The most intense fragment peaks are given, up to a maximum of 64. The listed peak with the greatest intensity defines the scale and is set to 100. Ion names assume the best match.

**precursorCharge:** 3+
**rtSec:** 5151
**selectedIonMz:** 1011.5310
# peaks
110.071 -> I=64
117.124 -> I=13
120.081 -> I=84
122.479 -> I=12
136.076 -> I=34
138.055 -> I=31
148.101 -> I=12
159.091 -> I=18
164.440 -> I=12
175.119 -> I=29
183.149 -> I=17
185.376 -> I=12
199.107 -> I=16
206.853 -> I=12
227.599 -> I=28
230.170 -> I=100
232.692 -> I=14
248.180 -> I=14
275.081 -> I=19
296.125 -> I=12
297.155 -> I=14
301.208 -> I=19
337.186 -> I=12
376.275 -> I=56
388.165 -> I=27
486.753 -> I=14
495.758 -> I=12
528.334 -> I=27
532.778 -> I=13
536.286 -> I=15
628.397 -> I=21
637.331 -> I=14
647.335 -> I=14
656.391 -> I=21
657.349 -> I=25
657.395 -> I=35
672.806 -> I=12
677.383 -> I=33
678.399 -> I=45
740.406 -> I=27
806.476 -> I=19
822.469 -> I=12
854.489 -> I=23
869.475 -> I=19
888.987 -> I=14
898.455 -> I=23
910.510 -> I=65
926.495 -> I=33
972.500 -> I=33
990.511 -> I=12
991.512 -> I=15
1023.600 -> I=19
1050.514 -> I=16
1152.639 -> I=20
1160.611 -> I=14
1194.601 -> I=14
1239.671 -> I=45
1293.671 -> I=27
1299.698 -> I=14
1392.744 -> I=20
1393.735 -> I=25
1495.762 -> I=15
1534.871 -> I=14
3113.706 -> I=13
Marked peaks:
y1 +R	175.119
y6	740.406
y8 +GI	910.510
y9 +L	1023.600
y10 +E	1152.639
y11 +S	1239.671
b2 +NC[+57.0215]	275.081
b3 +L	388.165
b5 +LR	657.349
b8 +PGS	898.455
b11 +PAQ	1194.601
b12 +V	1293.671
b12(2+)	647.335
b13 +V	1392.744
y13-NH3	1495.762
int PAQ	297.155
immonium F	120.081
immonium Y	136.076
What it could be:
1. NC[+57.0215]LLRPGSPAQVVQC[+57.0215]ISELGIFGVYVR - 0.99
Modified residues: carbamidomethylation on C2 and carbamidomethylation on C15; Formula: C134H218N38O38S2; Backbone bonds with an ion: 13 of 26; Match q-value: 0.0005; Neutral mass: 3031.571 Da; Order not fixed by the main ion series: N1-C2, L4-R5, P6-S8, P9-Q11, Q14-I16, G20-I21, F22-V26

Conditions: The specimen is from Mus musculus. Tissue lysis in RIPA, acetone precipitation, trypsin digestion, TMT11plex labelling, ZIC-HILIC glycopeptide enrichment; Vanquish Neo nanoLC, Orbitrap Exploris 240, DDA stepped HCD. Digested with trypsin. The mass spectrometer used was Orbitrap Exploris 240, with HCD as the fragmentation method.